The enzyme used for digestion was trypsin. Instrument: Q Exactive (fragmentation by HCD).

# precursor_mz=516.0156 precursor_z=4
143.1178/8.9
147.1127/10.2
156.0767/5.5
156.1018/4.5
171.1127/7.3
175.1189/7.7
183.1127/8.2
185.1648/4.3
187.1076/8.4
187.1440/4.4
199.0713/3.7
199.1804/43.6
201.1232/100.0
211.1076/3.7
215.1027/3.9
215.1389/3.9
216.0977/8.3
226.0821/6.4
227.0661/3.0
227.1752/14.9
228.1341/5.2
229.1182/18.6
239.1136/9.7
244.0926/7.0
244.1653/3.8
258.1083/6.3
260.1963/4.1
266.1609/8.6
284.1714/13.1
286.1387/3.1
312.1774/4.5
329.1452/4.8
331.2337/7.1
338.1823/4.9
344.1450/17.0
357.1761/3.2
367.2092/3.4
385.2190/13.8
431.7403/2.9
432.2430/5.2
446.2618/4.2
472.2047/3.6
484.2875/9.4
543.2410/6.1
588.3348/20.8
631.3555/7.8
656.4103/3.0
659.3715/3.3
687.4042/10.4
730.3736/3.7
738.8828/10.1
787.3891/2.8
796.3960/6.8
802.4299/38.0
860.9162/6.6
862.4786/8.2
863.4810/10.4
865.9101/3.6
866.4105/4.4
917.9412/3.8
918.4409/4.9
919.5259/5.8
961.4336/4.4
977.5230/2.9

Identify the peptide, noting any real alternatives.
1. ILNEDGLRFENEFVTHK (99%)

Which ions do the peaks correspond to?
y1	147.1127
y2	284.1714
y3	385.2190
y4	484.2875
y5	631.3555
y12^2+	738.8828
y13^2+	796.3960
y14^2+	860.9162
y15^2+	917.9412
b2	227.1752
y2-18	266.1609
y3-18	367.2092
y12-17^2+	730.3736
y13-18^2+	787.3891
a2	199.1804
internal DGL	286.1387
internal VTH	338.1823
internal LNE	357.1761
internal LNED	472.2047
y15^2+ isotope	918.4409

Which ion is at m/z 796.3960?
Peak at m/z 796.3960, assigned y13^2+: the last 13 residues (DGLRFENEFVTHK), charge 2+.

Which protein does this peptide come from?
UDP-3-O-acyl-N-acetylglucosamine deacetylase (lpxC, B6ELH0), residues 223 to 239.

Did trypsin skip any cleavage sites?
Missed cleavage count: 1; located after R8.

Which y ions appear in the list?
y1, y2, y3, y4, y5, y12, y13, y14 and y15.